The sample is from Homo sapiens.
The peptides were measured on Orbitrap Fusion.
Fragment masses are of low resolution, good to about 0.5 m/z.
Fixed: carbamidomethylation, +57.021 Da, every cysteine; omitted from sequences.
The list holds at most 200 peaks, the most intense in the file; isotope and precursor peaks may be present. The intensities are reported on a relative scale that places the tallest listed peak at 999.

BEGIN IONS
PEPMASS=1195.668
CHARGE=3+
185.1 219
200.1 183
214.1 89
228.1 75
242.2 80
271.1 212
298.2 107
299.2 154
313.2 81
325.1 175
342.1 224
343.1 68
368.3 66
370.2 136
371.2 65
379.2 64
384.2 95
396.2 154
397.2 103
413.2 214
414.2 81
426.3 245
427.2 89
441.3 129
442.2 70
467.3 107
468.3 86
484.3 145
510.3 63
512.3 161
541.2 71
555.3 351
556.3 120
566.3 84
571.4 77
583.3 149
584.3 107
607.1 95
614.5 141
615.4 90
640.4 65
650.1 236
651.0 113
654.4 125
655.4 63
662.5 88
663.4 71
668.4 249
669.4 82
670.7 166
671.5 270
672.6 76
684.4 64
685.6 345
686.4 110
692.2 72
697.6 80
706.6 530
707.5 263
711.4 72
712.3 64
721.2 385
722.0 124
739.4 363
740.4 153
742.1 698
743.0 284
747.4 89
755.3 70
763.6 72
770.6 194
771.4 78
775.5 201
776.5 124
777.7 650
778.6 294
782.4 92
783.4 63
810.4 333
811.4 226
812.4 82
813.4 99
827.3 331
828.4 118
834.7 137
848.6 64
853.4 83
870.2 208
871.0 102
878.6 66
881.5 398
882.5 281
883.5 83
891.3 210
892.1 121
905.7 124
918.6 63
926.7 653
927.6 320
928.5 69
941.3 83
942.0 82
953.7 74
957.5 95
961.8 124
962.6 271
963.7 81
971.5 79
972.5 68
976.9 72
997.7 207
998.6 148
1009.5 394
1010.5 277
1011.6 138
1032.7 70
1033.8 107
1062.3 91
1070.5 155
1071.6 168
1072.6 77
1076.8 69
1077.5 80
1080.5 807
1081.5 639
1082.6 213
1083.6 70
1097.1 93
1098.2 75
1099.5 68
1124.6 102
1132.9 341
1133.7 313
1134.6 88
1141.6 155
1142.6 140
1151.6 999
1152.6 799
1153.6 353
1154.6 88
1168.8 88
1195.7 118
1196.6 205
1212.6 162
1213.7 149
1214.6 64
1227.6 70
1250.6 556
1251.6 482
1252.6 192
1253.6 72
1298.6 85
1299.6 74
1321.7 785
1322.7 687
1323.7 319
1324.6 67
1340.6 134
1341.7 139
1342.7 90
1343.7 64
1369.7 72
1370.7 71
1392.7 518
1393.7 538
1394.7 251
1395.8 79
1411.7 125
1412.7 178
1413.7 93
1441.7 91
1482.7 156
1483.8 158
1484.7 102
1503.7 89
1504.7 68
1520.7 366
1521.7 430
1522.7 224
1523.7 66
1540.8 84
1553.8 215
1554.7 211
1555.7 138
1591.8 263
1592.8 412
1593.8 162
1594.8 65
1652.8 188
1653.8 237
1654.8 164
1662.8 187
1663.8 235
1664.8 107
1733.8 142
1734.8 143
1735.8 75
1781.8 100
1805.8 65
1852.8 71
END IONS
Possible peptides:
1. LPVSLAGHPVVAAQAAAVQAAAAQAAVAAQAAALEQLR(+10.01), 99%
Formula: C151[13C]6H264N44[15N]4O47
Protein: AT-rich interactive domain-containing protein 3A (ARID3A, Q99856)
Protein positions: 413-450
Organism: Homo sapiens
Neutral mass: 3583.982 Da
Order taken from the database: L1-L5, A6-H8, P9-V10, Q19-A20
Explained peaks: 185.1 -> y1 | 298.2 -> y2 | 370.2 -> y6²⁺ | 426.3 -> y3 | 427.2 -> y3 M+1 | 510.3 -> b5 | 555.3 -> y4 | 556.3 -> y4 M+1 | 571.4 -> b12²⁺ | 668.4 -> y5 | 669.4 -> y5 M+1 | 706.6 -> b15²⁺ | 739.4 -> y6 | 740.4 -> y6 M+1 | 742.1 -> b16²⁺ | 747.4 -> a8 | 775.5 -> b8 | 776.5 -> b8 M+1 | 777.7 -> b17²⁺ | 810.4 -> y7 | 811.4 -> y7 M+1 | 881.5 -> y8 | 882.5 -> y8 M+1 | 926.7 -> b20²⁺ | 971.5 -> b10 | 997.7 -> b22²⁺ | 1009.5 -> y9 | 1010.5 -> y9 M+1 | 1070.5 -> b11 | 1080.5 -> y10 | 1081.5 -> y10 M+1 | 1097.1 -> b24²⁺ | 1132.9 -> b25²⁺ | 1141.6 -> b12 | 1142.6 -> b12 M+1 | 1151.6 -> y11 | 1152.6 -> y11 M+1 | 1212.6 -> b13 | 1213.7 -> b13 M+1 | 1250.6 -> y12 | 1251.6 -> y12 M+1 | 1321.7 -> y13 | 1322.7 -> y13 M+1 | 1340.6 -> b14 | 1341.7 -> b14 M+1 | 1392.7 -> y14 | 1411.7 -> b15 | 1482.7 -> b16 | 1483.8 -> b16 M+1 | 1520.7 -> y15 | 1521.7 -> y15 M+1 | 1553.8 -> b17 | 1554.7 -> b17 M+1 | 1591.8 -> y16 | 1652.8 -> b18 | 1653.8 -> b18 M+1 | 1662.8 -> y17 | 1663.8 -> y17 M+1 | 1733.8 -> y18 | 1734.8 -> y18 M+1